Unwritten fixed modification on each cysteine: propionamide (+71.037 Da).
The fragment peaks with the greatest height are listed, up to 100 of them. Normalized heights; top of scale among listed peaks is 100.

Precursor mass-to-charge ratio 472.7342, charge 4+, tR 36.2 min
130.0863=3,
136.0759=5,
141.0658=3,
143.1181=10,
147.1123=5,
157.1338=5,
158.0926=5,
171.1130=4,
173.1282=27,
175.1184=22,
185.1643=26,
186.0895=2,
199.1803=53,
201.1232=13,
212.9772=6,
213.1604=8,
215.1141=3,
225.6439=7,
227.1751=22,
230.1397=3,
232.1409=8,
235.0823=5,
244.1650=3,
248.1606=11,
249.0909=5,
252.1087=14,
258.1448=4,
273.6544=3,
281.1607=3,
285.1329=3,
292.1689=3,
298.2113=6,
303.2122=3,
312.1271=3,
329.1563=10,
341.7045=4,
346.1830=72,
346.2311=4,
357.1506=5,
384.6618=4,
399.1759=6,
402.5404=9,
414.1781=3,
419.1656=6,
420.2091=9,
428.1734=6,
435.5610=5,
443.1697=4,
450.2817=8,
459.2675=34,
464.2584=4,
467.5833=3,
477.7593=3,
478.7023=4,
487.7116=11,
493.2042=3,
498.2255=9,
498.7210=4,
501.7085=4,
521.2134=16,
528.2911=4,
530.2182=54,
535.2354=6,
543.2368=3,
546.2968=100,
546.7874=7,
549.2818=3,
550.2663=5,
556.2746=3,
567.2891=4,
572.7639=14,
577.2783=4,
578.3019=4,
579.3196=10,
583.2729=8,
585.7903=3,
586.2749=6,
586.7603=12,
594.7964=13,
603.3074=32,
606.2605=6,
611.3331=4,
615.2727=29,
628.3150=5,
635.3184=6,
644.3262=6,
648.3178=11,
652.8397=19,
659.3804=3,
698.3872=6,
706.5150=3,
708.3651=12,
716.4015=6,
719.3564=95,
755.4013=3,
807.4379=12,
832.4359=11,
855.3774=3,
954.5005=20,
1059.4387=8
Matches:
- M(+15.99)TGHTHSSFGLGLSINGR - confident, 99%
Mods: oxidation on M1
Chemical formula: C79H126N26O26S
Mass error: +1.0 ppm
Matched intensity: 39%
Cleavages seen: 13 of 17
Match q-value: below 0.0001
Source protein: medium-chain acyl-CoA ligase (ACSM3, F1MES1)
Position in protein: 244-261
Organism: Bos taurus
Precursor neutral mass: 1886.908 Da
Labelled peaks: {"y(1)-17": 158.0926, "y(1)": 175.1184, "y(2)-17": 215.1141, "y(4)^2": 230.1397, "y(2)": 232.1409, "b(2)": 249.0909, "int GLS": 258.1448, "y(5)^2": 273.6544, "y(3)-17": 329.1563, "y(3)": 346.1830, "b(7)^2": 384.6618, "b(8)-18^2": 419.1656, "b(8)^2": 428.1734, "b(4)": 443.1697, "y(4)": 459.2675, "b(9)^2": 501.7085, "b(10)-18^2": 521.2134, "y(5)-18": 528.2911, "b(10)^2": 530.2182, "y(5)": 546.2968, "b(11)^2": 586.7603, "b(12)-18^2": 606.2605, "b(12)^2": 615.2727, "y(6)": 659.3804, "y(7)-18": 698.3872, "y(7)": 716.4015, "b(10)": 1059.4387}
Looks chimeric with: IIALDGDTK (2+, m/z 473.27): y(1) 147.1123, b(2) 227.1751, y(2) 248.1606, b(3) 298.2113, y(4) 420.2091, y(5) 535.2354, y(6) 648.3178, y(7) 719.3564, y(8) 832.4359

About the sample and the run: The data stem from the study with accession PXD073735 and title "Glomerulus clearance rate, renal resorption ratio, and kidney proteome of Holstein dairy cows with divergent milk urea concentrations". The specimen is from Bos taurus. Sample details: strain: German Holstein; material: kidney cortex and medulla; medium: total mixed ration, 15% crude protein. The peptides result from digestion with trypsin. Spectrometer: Q Exactive HF.